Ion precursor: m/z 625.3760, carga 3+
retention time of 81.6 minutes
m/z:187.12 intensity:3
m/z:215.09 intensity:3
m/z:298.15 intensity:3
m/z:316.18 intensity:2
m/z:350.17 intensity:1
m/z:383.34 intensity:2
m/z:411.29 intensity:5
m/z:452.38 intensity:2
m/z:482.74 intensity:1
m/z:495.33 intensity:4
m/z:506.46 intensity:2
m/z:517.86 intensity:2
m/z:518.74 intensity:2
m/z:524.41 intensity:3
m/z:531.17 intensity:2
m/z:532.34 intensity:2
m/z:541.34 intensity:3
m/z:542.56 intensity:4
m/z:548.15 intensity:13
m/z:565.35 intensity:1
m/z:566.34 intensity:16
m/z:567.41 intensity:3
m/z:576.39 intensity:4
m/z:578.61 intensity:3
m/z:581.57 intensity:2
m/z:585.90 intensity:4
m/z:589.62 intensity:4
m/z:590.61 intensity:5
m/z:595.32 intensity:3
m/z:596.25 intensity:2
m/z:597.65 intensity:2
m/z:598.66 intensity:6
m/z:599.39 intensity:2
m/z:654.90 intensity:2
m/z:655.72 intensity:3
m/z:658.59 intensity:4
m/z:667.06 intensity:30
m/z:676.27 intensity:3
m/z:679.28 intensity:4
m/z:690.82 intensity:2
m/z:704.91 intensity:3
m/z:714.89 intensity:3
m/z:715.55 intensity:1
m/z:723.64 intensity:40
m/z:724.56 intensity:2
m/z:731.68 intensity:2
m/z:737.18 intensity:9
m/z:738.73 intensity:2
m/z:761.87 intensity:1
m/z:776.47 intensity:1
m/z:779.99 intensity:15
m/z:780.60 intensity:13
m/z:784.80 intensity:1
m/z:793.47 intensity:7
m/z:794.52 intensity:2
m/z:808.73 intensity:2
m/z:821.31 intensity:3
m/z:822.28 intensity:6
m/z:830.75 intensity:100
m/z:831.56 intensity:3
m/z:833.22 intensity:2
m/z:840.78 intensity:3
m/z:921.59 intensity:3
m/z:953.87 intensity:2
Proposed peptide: TLTLIAKVIQNLANFSK
Est. probability: 99%
Close rivals: n/a
Modified residues: none
Formula: C86H148N22O24
Calculated monoisotopic mass: 1873.1037 Da
Intensity explained: 64%
Cleavages seen: 9 of 16
Order not fixed by the main ion series: T1-L2, A6-I9, N14-K17
Assigned peaks: 495.33 y4+; 566.34 y5+; 793.47 y7+; 921.59 y8+; 667.06 y12++; 723.64 y13++; 779.99 y14++; 830.75 y15++; 215.09 b2+; 542.56 b5+; 541.34 b10++; 598.66 b11++; 654.90 b12++; 411.29 b4-H2O+; 524.41 b5-H2O+; 187.12 a2+; 794.52 y7+ 13C

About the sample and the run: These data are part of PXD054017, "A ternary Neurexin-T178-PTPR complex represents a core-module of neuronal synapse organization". Organisms in this study: Mus musculus and Rattus norvegicus. The sample: material: brain membrane fraction; treatment: affinity purification with anti-RTN4R; method: Orbitrap Elite, CID top10. The proteins had been digested by trypsin. Fragments were measured at unit resolution, so match them within 0.5 m/z.